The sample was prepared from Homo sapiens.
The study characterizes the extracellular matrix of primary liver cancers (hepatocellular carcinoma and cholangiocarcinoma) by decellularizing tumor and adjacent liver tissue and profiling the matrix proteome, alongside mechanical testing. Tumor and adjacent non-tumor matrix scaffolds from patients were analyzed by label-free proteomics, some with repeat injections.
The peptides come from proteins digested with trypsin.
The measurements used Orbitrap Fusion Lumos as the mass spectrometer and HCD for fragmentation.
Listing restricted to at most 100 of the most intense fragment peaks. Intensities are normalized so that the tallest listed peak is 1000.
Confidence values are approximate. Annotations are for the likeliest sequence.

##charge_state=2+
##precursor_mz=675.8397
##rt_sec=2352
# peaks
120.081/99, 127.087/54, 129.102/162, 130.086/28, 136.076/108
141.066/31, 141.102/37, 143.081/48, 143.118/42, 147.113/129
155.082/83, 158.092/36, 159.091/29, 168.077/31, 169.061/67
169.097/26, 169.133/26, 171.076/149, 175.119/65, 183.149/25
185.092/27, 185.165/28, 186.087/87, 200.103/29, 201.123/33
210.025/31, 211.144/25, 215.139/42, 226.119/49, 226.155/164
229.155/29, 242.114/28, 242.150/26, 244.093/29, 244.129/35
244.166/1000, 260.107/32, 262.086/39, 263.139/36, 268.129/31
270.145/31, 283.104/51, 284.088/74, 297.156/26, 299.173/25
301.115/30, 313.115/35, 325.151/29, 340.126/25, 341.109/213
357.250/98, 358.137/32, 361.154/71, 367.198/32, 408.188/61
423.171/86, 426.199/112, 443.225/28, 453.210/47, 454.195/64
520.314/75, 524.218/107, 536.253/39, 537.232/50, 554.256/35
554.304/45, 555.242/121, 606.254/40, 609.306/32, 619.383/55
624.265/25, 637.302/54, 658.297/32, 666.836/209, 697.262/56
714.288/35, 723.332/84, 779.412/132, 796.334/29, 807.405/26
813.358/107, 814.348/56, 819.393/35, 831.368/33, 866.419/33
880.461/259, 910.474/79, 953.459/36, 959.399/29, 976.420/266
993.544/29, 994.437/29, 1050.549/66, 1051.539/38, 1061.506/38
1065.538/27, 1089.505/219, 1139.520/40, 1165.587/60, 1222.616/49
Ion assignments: [(147.113, "y1"), (244.166, "y2"), (357.250, "y3"), (520.314, "y4"), (619.383, "y5"), (779.412, "y6"), (880.461, "y7"), (993.544, "y8"), (1165.587, "y10"), (1222.616, "y11"), (186.087, "b2"), (301.115, "b3"), (358.137, "b4"), (831.368, "b8"), (994.437, "b9"), (129.102, "y1-H2O"), (130.086, "y1-NH3"), (226.155, "y2-H2O"), (168.077, "b2-H2O"), (169.061, "b2-NH3"), (283.104, "b3-H2O"), (284.088, "b3-NH3"), (340.126, "b4-H2O"), (341.109, "b4-NH3"), (453.210, "b5-H2O"), (454.195, "b5-NH3"), (554.256, "b6-H2O"), (555.242, "b6-NH3"), (714.288, "b7-H2O"), (813.358, "b8-H2O"), (814.348, "b8-NH3"), (976.420, "b9-H2O"), (1089.505, "b10-H2O"), (158.092, "a2"), (666.836, "precursor-H2O 2+"), (183.149, "int(IP-CO)"), (211.144, "int(IP)"), (215.139, "int(LT)"), (260.107, "int(C[Carbamidomethyl]V)"), (262.086, "int(TC[Carbamidomethyl])"), (263.139, "int(VY)"), (361.154, "int(TC[Carbamidomethyl]V)"), (423.171, "int(C[Carbamidomethyl]VY)"), (524.218, "int(TC[Carbamidomethyl]VY)"), (536.253, "int(C[Carbamidomethyl]VYI)"), (136.076, "imm. Y")]
Assignment: QGDGLTC[Carbamidomethyl]VYIPK
Probability: 99%
Alternative assignments: none in contention
Calculated mass: 1349.6649 Da | Matched intensity: 67% | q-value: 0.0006 | Source protein: Nephronectin (NPNT, Q6UXI9) | Protein positions: 247-258 | Species: Homo sapiens | Termini: one end was not made by the enzyme